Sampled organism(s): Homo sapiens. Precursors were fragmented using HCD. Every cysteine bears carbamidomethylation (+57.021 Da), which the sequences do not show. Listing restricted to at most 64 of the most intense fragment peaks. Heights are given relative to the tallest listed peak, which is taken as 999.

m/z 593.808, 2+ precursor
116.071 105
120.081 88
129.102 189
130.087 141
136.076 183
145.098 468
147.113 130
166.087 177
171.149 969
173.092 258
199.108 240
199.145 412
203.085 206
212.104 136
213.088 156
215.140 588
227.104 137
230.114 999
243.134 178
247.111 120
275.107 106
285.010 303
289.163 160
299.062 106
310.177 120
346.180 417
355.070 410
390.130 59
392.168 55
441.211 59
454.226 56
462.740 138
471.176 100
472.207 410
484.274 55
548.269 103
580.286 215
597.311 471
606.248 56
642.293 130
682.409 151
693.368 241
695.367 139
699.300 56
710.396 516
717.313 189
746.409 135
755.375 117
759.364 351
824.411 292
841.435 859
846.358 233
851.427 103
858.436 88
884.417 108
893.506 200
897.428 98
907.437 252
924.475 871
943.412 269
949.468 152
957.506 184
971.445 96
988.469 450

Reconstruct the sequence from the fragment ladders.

Precursor: m/z 593.808; charge: 2+; neutral mass: 1185.601 Da.

The y ladder begins at 19.018 (water plus a proton) and is read from the C-terminus:
y2 230.114: +211.096 = perhaps N + P (order unknown)
y4 441.211: +211.097 = perhaps N + P (order unknown)
y5 597.311: +156.100 = R
y6 710.396: +113.085 = L/I
y7 841.435: +131.039 = M
y8 988.469: +147.034 = M(+15.99)
Remaining mass between the last y ion and MH+: 198.14 = possibly V + V

b ions, from the N-terminus, starting at a proton (1.007):
b2 199.145: +198.138 = possibly V + V
b3 346.180: +147.035 = M(+15.99)
b ion 746.409: +400.229 = an unassigned stretch
b ion 957.506: +211.097 = perhaps N + P (order unknown)
Mass difference, last b ion to MH+ minus H2O: 211.09 = perhaps N + P (order unknown)

These steps get as far as [gap 198.138]M(+15.99)MLR[gap 211.097][gap 211.096], leaving the gaps open. L stands for leucine or isoleucine, which have the same mass.

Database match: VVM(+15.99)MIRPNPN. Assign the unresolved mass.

- VV: calculated 198.137, observed 198.138
- PN: calculated 211.096, observed 211.097
- PN: calculated 211.096, observed 211.096
Total: 1185.600 Da calculated, 1185.601 Da from the precursor.

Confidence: confident
Identified fragments: 230.114 [y2] | 171.149 [a2] | 924.475 [y8-64] | 841.435 [y7] | 710.396 [y6] | 597.311 [y5] | 988.469 [y8] | 346.180 [b3] | 199.145 [b2] | 824.411 [y7-17] | 693.368 [y6-17] | 580.286 [y5-17] | 893.506 [b8-64] | 957.506 [b8] | 213.088 [y2-17] | 682.409 [b6-64] | 212.104 [y2-18] | 746.409 [b6] | 247.111 [int VM(+15.99)] | 548.269 [int M(+15.99)MIR] | 971.445 [y8-17] | 441.211 [y4] | 392.168 [int M(+15.99)MI]